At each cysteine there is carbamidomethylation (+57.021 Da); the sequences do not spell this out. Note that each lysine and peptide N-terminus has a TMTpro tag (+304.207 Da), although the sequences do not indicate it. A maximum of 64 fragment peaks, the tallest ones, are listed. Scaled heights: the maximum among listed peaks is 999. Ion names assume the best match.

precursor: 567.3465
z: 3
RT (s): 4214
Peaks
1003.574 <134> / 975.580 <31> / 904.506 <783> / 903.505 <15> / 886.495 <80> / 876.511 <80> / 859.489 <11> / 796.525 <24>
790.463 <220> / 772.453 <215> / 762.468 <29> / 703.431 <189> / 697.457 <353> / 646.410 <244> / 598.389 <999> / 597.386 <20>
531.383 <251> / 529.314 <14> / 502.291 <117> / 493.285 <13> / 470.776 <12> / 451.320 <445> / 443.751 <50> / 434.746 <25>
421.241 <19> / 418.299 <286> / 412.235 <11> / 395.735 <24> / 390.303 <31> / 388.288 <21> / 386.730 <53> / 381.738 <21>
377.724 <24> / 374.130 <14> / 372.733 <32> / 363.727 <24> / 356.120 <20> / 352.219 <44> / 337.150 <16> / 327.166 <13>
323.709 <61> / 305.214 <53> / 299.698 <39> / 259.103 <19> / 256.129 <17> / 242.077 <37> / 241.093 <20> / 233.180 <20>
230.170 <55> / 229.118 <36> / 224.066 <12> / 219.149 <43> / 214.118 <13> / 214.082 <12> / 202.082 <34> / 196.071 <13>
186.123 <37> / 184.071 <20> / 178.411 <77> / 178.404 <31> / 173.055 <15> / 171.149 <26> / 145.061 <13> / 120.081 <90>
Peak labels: [(598.389, "y2"), (904.506, "b6"), (451.320, "y1"), (697.457, "y3"), (418.299, "b1"), (531.383, "b2"), (646.410, "b3"), (790.463, "b5"), (772.453, "b5-H2O"), (703.431, "b4"), (1003.574, "b7"), (120.081, "F immonium"), (886.495, "b6-H2O"), (876.511, "a6"), (305.214, "intact tag"), (299.698, "y2++"), (186.123, "NV-CO internal"), (229.118, "LD internal"), (202.082, "SN internal"), (975.580, "a7"), (390.303, "a1"), (762.468, "a5"), (796.525, "y4"), (184.071, "SN-H2O internal"), (241.093, "GSN-H2O internal"), (259.103, "GSN internal"), (173.055, "DG internal"), (374.130, "DGSN internal"), (145.061, "GS internal"), (214.118, "NV internal")]
Call: LLDGSNVVFK (confidence 99%)
Mods: only the fixed ones | Elemental formula: C66[13C]14H132N14[15N]4O21 | Bond coverage: 9 of 9 | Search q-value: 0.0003 | Protein match: Prefoldin subunit 6 (PFDN6, O15212) | Protein's organism: Homo sapiens | Observed mass: 1699.018 Da | Order not shown by the fragments: none

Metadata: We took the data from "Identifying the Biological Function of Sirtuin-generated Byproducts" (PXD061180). Derived from Homo sapiens. The sample: strain: HCT116; material: cell lysate; extract: soluble fraction after 48-58 °C heat gradient; multiplexed treatments: water control, O-acetyl-ADP-ribose, ADP-ribose, nicotinamide, NAD, AMP (1 mM each). The digestion used trypsin. Fragmentation by HCD; spectra measured on Orbitrap Fusion Lumos.